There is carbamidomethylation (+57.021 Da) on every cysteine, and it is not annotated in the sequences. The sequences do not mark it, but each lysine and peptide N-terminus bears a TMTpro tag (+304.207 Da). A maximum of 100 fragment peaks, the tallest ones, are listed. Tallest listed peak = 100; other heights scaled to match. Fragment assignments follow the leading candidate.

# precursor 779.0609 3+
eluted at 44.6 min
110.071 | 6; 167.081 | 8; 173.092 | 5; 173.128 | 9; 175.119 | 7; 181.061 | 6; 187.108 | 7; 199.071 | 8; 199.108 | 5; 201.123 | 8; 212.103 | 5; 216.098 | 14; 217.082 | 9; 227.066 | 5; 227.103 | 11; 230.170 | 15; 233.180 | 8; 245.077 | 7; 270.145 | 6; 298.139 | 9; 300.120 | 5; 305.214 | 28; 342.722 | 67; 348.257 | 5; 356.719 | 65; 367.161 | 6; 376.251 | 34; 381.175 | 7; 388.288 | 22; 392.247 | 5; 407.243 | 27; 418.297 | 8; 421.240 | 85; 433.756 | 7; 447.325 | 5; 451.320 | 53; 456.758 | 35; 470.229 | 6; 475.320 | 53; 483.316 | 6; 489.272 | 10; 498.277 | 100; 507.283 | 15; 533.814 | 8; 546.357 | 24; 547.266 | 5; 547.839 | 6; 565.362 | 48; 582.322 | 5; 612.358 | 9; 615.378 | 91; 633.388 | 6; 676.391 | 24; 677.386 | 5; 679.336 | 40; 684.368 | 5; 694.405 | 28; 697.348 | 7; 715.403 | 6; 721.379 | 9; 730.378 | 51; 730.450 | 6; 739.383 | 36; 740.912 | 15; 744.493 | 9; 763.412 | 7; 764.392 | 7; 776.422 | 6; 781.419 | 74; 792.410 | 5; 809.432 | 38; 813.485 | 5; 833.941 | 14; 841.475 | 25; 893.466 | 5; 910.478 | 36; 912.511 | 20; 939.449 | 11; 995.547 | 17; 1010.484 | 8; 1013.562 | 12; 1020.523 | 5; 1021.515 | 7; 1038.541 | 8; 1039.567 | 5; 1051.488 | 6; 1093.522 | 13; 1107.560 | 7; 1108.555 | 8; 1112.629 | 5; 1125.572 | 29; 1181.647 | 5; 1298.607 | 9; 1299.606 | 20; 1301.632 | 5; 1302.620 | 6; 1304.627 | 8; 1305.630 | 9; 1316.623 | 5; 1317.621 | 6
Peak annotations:
b4-H3PO4 615.378
y1 451.320
b2 475.320
y2 565.362
y4 809.432
y5 910.478
b1 376.251
y7 1125.572
y3 694.405
tag ion 305.214
b6-H3PO4 841.475
b3 546.357
y3-H2O 676.391
b7-H3PO4 912.511
b8-H2O 1093.522
b8-H3PO4 1013.562
b6 939.449
int(PEA) 298.139
b7 1010.484
y7-H2O iso1 1108.555
y6 1038.541
y6-NH3 1021.515
y7-H2O 1107.560
a1 348.257
a2 447.325
b9-H3PO4 1112.629
y6-H2O 1020.523
Peptide: AVAS(+79.97)PEATVSQTDENK (high, 99%)
Monoisotopic mass: 2334.1601 Da | Precursor error: +0.3 ppm | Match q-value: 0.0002

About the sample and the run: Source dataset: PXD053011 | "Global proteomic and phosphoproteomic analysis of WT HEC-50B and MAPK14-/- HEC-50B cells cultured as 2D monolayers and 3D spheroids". This one is from Homo sapiens. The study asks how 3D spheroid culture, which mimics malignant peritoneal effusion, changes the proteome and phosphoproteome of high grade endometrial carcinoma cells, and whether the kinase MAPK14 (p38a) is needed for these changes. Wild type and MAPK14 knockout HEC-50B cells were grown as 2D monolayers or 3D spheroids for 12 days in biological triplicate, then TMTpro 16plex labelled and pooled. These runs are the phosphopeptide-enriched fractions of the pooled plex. Sample details: strain: HEC-50B; material: cells; time: 12 days culture; extract: phosphopeptides (Fe-NTA enrichment); mixed conditions: wild type and MAPK14 knockout, 2D monolayer and 3D spheroid; fraction: 1. Proteins were digested with trypsin. Recorded with HCD fragmentation (instrument: Orbitrap Exploris 480).